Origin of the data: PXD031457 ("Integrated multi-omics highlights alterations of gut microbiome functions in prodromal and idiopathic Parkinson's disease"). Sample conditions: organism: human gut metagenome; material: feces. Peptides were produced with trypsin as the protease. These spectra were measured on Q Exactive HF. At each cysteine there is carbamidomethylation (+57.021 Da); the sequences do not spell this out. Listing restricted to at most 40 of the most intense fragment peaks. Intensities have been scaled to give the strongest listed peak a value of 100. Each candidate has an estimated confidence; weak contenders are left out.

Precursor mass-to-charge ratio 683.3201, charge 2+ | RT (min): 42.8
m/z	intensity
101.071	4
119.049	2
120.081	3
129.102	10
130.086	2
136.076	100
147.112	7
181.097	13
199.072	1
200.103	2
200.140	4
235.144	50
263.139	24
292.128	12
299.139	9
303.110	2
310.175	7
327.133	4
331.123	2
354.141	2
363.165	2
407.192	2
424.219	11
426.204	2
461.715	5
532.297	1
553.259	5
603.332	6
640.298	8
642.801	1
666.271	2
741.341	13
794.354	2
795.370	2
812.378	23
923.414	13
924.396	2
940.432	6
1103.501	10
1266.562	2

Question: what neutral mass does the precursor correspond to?
1364.626 Da, where the mass equals 2 times (m/z − 1.00728).

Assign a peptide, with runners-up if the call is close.
VYYQATSENYK (almost certain)

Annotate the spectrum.
101.071 (imm(Q)), 129.102 (y1-H2O), 130.086 (y1-NH3), 136.076 (imm(Y)), 147.112 (y1), 200.103 (int QA), 235.144 (a2), 263.139 (b2), 292.128 (int YQ), 299.139 (int YY-CO), 310.175 (y2), 327.133 (int YY), 331.123 (int SEN), 363.165 (int YQA), 407.192 (y3-NH3), 424.219 (y3), 426.204 (b3), 461.715 (y8-H2O^2+), 553.259 (y4), 640.298 (y5), 741.341 (y6), 795.370 (b7-H2O), 812.378 (y7), 923.414 (y8-NH3), 940.432 (y8), 1103.501 (y9), 1266.562 (y10)

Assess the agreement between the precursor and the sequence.
Calculated m/z: 683.3197; error: +0.6 ppm.

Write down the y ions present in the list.
y1, y2, y3, y4, y5, y6, y7, y8, y9 and y10.